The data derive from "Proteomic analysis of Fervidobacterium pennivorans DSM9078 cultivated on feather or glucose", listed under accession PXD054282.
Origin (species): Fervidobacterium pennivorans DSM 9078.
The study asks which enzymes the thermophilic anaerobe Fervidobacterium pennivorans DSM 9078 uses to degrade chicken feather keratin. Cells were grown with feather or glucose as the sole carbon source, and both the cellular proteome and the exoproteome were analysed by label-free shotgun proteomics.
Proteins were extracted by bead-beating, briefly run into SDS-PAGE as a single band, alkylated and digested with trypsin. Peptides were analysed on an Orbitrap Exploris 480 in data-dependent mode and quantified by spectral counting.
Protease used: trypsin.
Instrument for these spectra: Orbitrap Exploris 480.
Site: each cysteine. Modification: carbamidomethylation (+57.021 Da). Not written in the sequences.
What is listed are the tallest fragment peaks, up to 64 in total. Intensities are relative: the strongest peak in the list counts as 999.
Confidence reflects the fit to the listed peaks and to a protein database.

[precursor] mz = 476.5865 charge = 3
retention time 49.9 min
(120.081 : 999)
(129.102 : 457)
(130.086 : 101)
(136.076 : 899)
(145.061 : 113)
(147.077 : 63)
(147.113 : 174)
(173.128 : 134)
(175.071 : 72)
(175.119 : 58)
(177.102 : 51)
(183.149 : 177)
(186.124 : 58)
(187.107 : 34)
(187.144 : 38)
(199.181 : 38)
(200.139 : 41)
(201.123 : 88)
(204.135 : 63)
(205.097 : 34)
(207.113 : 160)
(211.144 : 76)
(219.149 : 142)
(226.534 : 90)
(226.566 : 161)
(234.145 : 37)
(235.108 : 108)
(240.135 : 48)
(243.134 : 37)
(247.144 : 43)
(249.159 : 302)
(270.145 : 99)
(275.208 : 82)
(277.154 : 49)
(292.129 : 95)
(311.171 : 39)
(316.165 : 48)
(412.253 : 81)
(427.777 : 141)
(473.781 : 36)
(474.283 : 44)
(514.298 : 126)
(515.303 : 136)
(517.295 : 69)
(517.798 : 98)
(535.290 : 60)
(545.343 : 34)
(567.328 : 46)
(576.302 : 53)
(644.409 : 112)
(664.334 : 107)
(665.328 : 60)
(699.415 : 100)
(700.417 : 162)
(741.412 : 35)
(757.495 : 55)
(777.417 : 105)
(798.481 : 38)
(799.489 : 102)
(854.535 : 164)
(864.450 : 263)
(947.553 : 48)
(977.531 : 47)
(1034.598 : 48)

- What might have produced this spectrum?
  YLSSLSLEMEKK, probability 99%

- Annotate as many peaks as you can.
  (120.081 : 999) [unassigned]
(129.102 : 457) [y1-H2O]
(130.086 : 101) [y1-NH3]
(136.076 : 899) [imm. Y]
(145.061 : 113) [unassigned]
(147.077 : 63) [unassigned]
(147.113 : 174) [y1]
(173.128 : 134) [unassigned]
(175.071 : 72) [unassigned]
(175.119 : 58) [unassigned]
(177.102 : 51) [unassigned]
(183.149 : 177) [unassigned]
(186.124 : 58) [unassigned]
(187.107 : 34) [unassigned]
(187.144 : 38) [unassigned]
(199.181 : 38) [unassigned]
(200.139 : 41) [unassigned]
(201.123 : 88) [unassigned]
(204.135 : 63) [unassigned]
(205.097 : 34) [unassigned]
(207.113 : 160) [unassigned]
(211.144 : 76) [unassigned]
(219.149 : 142) [unassigned]
(226.534 : 90) [unassigned]
(226.566 : 161) [unassigned]
(234.145 : 37) [unassigned]
(235.108 : 108) [unassigned]
(240.135 : 48) [unassigned]
(243.134 : 37) [unassigned]
(247.144 : 43) [unassigned]
(249.159 : 302) [a2]
(270.145 : 99) [unassigned]
(275.208 : 82) [y2]
(277.154 : 49) [b2]
(292.129 : 95) [unassigned]
(311.171 : 39) [unassigned]
(316.165 : 48) [unassigned]
(412.253 : 81) [unassigned]
(427.777 : 141) [unassigned]
(473.781 : 36) [unassigned]
(474.283 : 44) [unassigned]
(514.298 : 126) [unassigned]
(515.303 : 136) [unassigned]
(517.295 : 69) [unassigned]
(517.798 : 98) [unassigned]
(535.290 : 60) [y4]
(545.343 : 34) [unassigned]
(567.328 : 46) [unassigned]
(576.302 : 53) [y10^2]
(644.409 : 112) [unassigned]
(664.334 : 107) [y5]
(665.328 : 60) [unassigned]
(699.415 : 100) [unassigned]
(700.417 : 162) [unassigned]
(741.412 : 35) [unassigned]
(757.495 : 55) [unassigned]
(777.417 : 105) [y6]
(798.481 : 38) [unassigned]
(799.489 : 102) [unassigned]
(854.535 : 164) [unassigned]
(864.450 : 263) [y7]
(947.553 : 48) [unassigned]
(977.531 : 47) [y8]
(1034.598 : 48) [unassigned]

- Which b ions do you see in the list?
  b2.

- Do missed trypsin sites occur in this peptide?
  Uncut after K11; total 1.

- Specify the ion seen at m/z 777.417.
  For m/z 777.417, the assignment is y6: the last 6 residues (LEMEKK), charge 1+.

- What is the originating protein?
  DNA polymerase I (polA, H9UAM5), residues 522 to 533.